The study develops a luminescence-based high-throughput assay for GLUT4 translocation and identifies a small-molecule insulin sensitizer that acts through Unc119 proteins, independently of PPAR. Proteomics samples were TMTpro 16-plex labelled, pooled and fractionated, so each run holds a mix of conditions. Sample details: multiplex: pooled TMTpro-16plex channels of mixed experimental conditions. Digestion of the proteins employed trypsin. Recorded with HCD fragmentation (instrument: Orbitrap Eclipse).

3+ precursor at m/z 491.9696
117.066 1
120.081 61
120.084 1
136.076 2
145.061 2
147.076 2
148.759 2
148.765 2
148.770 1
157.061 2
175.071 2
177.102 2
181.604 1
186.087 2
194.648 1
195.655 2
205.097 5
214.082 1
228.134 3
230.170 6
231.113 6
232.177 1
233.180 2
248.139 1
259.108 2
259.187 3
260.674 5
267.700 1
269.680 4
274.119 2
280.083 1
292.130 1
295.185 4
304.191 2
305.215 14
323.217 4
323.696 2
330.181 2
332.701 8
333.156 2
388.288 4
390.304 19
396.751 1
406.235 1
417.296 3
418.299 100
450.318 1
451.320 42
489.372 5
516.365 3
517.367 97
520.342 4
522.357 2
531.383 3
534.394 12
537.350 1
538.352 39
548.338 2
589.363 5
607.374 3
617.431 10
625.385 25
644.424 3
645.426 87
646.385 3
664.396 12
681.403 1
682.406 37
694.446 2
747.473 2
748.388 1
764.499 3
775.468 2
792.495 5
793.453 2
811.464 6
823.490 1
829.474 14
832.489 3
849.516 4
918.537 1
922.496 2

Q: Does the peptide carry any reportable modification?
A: Yes, specifically a TMTpro tag on the N-terminus and a TMTpro tag on K8.

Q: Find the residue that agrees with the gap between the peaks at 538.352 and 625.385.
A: The interval measures 87.033 and matches serine (S), residue mass 87.032.

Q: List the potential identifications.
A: (+304.21)-IVQFGSSK(+304.21) (almost certain)

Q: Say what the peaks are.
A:
  117.066 internal GS-CO
  120.081 immonium F
  145.061 internal GS
  147.076 internal SS-CO
  157.061 internal SS-H2O
  175.071 internal SS
  177.102 internal FG-CO
  205.097 internal FG
  228.134 internal VQ
  260.674 y2-H2O++
  269.680 y2++
  274.119 internal FGS-H2O
  292.130 internal FGS
  304.191 y3-H2O++
  305.215 cleaved tag
  332.701 y4-H2O++
  333.156 internal QFG
  390.304 a1
  406.235 y5-H2O++
  418.299 b1
  451.320 y1
  489.372 a2
  517.367 b2
  520.342 y2-H2O
  538.352 y2
  607.374 y3-H2O
  617.431 a3
  625.385 y3
  645.426 b3
  664.396 y4-H2O
  682.406 y4
  764.499 a4
  775.468 b4-NH3
  792.495 b4
  811.464 y5-H2O
  829.474 y5
  832.489 b5-NH3
  849.516 b5
  918.537 b6-H2O

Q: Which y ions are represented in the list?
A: y1, y2, y3, y4 and y5.

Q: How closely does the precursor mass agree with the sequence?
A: Theoretical m/z = 491.9689, thus error = +1.5 ppm.

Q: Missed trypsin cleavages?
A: No missed sites.

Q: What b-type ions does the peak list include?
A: b1, b2, b3, b4 and b5.